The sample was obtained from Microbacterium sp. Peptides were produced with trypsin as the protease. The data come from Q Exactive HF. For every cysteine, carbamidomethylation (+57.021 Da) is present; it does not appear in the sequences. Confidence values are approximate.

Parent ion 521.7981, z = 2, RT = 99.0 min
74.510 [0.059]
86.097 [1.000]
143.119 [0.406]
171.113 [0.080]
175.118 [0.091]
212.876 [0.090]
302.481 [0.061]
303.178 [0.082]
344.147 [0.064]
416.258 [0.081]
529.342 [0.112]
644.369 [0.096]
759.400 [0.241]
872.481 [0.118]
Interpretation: GLIDDLLGAR (very high)
Molecular formula: C45H79N13O15; Calculated mass: 1041.5819 Da; Error: -0.2 ppm; Matched intensity: 92%; Bond coverage: 7 of 9; Order not shown by the fragments: G1-L2, G8-A9
Peak labels: 86.097 (immonium L/I), 143.119 (a2), 171.113 (b2), 175.118 (y1), 303.178 (y3), 344.147 (int IDD), 416.258 (y4), 529.342 (y5), 644.369 (y6), 759.400 (y7), 872.481 (y8)